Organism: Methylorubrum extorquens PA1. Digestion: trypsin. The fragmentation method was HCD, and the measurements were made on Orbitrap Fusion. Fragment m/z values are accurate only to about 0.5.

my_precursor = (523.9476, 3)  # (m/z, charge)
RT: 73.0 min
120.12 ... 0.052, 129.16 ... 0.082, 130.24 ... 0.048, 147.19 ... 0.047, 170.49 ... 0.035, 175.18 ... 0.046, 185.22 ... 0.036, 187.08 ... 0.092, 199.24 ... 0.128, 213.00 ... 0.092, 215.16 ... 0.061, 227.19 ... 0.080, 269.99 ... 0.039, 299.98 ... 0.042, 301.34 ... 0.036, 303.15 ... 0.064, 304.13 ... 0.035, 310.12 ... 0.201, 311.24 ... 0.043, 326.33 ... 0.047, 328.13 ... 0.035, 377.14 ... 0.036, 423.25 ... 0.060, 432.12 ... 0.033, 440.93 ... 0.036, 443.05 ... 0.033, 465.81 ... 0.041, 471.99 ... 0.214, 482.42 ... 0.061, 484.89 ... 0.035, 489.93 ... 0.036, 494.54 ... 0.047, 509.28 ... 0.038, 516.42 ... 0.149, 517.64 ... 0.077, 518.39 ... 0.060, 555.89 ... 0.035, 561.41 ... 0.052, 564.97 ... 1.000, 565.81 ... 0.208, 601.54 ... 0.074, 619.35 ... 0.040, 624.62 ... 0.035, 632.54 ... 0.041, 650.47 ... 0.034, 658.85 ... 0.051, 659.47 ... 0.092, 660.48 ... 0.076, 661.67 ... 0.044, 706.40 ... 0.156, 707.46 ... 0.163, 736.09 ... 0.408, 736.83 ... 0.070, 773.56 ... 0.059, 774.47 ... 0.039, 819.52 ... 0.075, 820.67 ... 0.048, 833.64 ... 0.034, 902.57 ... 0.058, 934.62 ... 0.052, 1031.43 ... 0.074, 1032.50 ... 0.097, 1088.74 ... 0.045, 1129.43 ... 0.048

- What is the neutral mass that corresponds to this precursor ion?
  1568.821 Da; that is (m/z − 1.00728) times 3.

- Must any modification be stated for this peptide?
  No, none.

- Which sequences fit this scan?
  VGPDLWEIVEREK
Chance of being right: 0.99
Also possible: none found

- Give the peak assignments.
  129.16 = a2 or y1-H2O, 147.19 = y1, 432.12 = y3, 471.99 = y11^3+, 482.42 = b5, 601.54 = y9^2+, 658.85 = y10^2+, 707.46 = y11^2+, 736.09 = y12^2+, 773.56 = y6, 902.57 = y7, 1088.74 = y8

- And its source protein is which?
  C-type cytochrome (KEC54_01455, A0AAX3WI59), residues 96 to 108; it is shared, with other genes numbering 1.

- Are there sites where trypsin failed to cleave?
  After R11; 1 in total.

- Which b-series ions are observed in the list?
  b5.